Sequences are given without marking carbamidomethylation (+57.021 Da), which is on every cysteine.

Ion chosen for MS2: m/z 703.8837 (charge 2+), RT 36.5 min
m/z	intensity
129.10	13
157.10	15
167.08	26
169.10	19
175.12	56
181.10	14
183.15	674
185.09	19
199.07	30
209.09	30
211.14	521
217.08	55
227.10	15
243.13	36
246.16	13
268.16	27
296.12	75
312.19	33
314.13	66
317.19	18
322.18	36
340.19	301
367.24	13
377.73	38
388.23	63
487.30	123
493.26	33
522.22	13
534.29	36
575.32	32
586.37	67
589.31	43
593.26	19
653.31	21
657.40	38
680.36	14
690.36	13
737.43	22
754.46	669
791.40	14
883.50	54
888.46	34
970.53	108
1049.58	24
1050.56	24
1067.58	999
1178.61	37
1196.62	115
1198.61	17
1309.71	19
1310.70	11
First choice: PLEPSEPAVVAAAR 99%
Mods: none | Monoisotopic mass: 1405.7565 Da | Precursor mass error: -2.6 ppm | Bond coverage: 13 of 13 | Species: Homo sapiens
Peak identities: {"157.10": "internal-PS-CO", "167.08": "internal-PS-H2O", "169.10": "internal-PA", "175.12": "y1", "183.15": "a2", "185.09": "internal-PS", "199.07": "internal-SE-H2O", "209.09": "internal-EP-H2O", "211.14": "b2", "217.08": "internal-SE", "227.10": "internal-EP", "243.13": "internal-LE", "246.16": "y2", "268.16": "internal-PAV", "296.12": "internal-EPS-H2O", "312.19": "a3", "314.13": "internal-EPS", "317.19": "y3", "322.18": "b3-H2O", "340.19": "b3", "367.24": "internal-PAVV", "377.73": "y8++", "388.23": "y4", "487.30": "y5", "534.29": "y11++", "586.37": "y6", "653.31": "b6", "657.40": "y7", "737.43": "y8-NH3", "754.46": "y8", "883.50": "y9", "970.53": "y10", "1050.56": "y11-NH3", "1067.58": "y11", "1178.61": "y12-H2O", "1196.62": "y12", "1309.71": "y13"}

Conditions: Origin (species): Homo sapiens. Fragmentation mode: HCD.